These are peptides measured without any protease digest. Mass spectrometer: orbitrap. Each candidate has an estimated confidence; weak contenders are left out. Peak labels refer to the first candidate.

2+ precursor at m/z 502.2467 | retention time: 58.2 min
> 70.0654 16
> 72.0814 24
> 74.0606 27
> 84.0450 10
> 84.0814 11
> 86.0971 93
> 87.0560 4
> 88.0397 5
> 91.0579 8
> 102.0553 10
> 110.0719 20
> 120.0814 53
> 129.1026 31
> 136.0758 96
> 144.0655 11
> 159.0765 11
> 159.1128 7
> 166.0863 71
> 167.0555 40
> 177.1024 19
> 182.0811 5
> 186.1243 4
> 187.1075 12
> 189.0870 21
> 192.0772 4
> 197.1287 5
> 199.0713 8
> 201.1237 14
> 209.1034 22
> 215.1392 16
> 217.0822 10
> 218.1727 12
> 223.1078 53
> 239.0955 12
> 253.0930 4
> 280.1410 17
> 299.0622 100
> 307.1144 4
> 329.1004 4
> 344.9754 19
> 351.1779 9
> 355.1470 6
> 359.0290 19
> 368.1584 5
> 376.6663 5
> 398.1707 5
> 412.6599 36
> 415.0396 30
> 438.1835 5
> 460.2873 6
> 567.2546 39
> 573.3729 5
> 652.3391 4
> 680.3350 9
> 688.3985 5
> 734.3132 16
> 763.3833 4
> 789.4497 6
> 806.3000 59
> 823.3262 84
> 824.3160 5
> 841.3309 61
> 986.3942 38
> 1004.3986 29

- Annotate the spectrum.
  166.0863 = y1, 223.1078 = y2, 209.1034 = b2, 280.1410 = b3, 351.1779 = b4, 567.2546 = b6, 680.3350 = b7, 652.3391 = a7, 74.0606 = imm T, 86.0971 = imm L/I, 88.0397 = imm D, 110.0719 = imm H, 120.0814 = imm F

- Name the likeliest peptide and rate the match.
  AHAATDITGF
Confidence: 99%
Lower-ranked matches: nothing close

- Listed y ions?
  y1 and y2.

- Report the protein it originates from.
  Selenide, water dikinase 1 (SEPHS1, P49903), residues 260 to 269 (other genes whose proteins hold it: 1).

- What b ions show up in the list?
  b2, b3, b4, b6 and b7.